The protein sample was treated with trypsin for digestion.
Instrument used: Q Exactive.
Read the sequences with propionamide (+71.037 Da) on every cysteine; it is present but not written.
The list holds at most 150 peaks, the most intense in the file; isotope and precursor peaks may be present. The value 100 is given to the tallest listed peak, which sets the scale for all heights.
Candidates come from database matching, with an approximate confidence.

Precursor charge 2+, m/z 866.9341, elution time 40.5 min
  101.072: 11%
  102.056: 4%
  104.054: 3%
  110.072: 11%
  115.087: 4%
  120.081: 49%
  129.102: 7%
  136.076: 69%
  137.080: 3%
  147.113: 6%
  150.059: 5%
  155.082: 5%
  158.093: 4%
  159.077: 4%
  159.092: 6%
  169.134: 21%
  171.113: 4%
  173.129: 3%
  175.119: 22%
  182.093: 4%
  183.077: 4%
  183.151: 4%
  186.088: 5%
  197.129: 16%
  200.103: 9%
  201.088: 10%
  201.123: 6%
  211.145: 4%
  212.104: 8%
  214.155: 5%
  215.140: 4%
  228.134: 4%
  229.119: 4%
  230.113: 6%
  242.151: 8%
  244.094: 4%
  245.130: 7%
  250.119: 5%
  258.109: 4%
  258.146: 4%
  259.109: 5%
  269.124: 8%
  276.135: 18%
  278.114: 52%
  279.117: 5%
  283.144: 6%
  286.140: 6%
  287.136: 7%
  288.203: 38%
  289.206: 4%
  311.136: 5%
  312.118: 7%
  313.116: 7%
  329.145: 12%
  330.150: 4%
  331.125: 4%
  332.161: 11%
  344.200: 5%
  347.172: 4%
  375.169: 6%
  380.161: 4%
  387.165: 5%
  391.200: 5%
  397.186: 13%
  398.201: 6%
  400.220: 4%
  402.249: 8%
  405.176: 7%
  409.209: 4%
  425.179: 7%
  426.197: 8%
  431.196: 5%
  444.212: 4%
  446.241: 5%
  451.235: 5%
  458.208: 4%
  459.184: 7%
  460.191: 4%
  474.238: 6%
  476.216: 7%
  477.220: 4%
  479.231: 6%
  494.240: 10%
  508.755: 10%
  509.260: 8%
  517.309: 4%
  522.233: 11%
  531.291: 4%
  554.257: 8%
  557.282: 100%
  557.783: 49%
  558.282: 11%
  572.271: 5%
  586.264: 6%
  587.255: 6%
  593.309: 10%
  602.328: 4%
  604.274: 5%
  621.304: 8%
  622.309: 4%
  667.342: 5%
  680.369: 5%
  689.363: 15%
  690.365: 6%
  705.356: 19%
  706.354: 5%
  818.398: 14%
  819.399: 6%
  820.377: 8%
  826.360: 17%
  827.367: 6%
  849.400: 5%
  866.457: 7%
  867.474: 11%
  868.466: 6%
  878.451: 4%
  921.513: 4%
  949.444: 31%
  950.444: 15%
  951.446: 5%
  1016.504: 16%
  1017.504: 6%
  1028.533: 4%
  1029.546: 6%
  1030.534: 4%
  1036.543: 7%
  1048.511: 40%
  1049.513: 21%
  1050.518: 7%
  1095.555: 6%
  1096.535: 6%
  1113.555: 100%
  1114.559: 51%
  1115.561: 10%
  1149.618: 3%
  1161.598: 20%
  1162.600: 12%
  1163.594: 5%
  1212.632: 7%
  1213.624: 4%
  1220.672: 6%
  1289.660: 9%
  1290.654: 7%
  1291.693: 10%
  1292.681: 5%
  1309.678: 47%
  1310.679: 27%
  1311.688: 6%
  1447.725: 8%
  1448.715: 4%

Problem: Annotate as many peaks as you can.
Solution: y1 +R 175.12 | y3 +QV 402.25 | y4 +E 531.29 | y5 +A 602.33 | y6 +S 689.36 | y7 +E 818.40 | y8 +M 949.44 | y9 +V 1048.51 | y10 +I 1161.60 | y11 +Q 1289.66 | y13 +GT 1447.73 | b3 +DGI 286.14 | b5 +GT 444.21 | b6 +Q 572.27 | y1-NH3 158.09 | b5-H2O 426.20 | b6-H2O 554.26 | b7-H2O 667.34 | a3 258.15 | immonium Q 101.07 | immonium E 102.06 | immonium M 104.05 | y6 isotope 690.37 | y7 isotope 819.40 | y8 isotope 950.44 | y8 2nd isotope 951.45 | y9 isotope 1049.51 | y9 2nd isotope 1050.52 | y10 isotope 1162.60 | y10 2nd isotope 1163.59 | y11 isotope 1290.65

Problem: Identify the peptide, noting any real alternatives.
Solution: DGIGTQIVMESAEQVR (prob. 99%)
Looks chimeric with: GGYFPVPPVDSSQDIR, 2+, precursor 867.43. Ions: b3 278.11 | y2 288.20 | b5 522.23 | b6 621.30 | y6 705.36 | y7 820.38 | y9 1016.50 | y10 1113.56 | y11 1212.63 | y12 1309.68